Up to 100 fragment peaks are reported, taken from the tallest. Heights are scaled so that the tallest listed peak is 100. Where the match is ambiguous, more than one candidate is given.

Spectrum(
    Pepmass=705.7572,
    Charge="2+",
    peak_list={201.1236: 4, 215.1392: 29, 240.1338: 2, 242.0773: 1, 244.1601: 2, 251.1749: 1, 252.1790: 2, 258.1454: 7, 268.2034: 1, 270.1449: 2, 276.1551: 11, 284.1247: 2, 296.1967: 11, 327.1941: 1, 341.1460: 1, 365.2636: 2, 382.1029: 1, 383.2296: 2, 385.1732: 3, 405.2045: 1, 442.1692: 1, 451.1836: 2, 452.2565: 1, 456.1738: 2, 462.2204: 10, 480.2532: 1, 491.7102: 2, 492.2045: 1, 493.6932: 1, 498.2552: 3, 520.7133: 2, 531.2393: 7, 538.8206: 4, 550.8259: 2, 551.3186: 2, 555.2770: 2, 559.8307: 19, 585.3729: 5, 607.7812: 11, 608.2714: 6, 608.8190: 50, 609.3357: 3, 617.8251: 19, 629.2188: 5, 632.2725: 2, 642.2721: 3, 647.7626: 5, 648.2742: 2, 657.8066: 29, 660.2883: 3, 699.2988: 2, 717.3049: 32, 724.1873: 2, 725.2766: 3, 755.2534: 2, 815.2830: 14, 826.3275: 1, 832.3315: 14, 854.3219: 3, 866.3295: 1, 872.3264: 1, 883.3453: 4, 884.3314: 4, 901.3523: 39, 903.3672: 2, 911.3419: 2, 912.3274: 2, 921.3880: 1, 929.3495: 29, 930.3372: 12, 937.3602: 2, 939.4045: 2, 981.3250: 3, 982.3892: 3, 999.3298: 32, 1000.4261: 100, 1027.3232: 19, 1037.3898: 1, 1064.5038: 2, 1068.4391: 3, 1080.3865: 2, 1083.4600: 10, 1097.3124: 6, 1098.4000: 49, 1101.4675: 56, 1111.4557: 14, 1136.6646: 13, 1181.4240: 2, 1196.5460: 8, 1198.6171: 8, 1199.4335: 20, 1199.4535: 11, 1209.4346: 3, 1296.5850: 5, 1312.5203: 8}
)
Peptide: LTVS[Phospho]DGES[Phospho]GEEK
Reliability: 99%
Mass error: -0.1 ppm | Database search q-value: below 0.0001 | Source protein: Transcriptional regulator ATRX (ATRX, P46100) | Protein's organism: Homo sapiens | Precursor neutral mass: 1409.500 Da
Peak labels: 1098.4000 [y(10)-H3PO4]; 999.3298 [y(9)-H3PO4]; 717.3049 [y(7)-H3PO4]; 215.1392 [b(2)]; 832.3315 [y(8)-H3PO4]; 815.2830 [y(7)]; 276.1551 [y(2)]; 1199.4535 [y(11)-H3PO4]; 296.1967 [b(3)-H2O]; 462.2204 [y(4)]; 531.2393 [y(5)-H3PO4]; 258.1454 [y(2)-H2O]; 1097.3124 [y(9)]; 629.2188 [y(5)]; 498.2552 [b(5)-H3PO4]; 660.2883 [y(6)-H3PO4]; 383.2296 [b(4)-H3PO4]; 555.2770 [b(6)-H3PO4]; 1037.3898 [b(10)-H3PO4]; 382.1029 [internal VS[Phospho]D]

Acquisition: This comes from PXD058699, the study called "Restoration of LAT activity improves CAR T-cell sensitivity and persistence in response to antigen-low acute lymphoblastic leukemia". The origin of the sample is Homo sapiens. Protease: trypsin. Acquisition instrument: Q Exactive HF-X. The software merged each recognised isotope cluster into one peak at charge 1.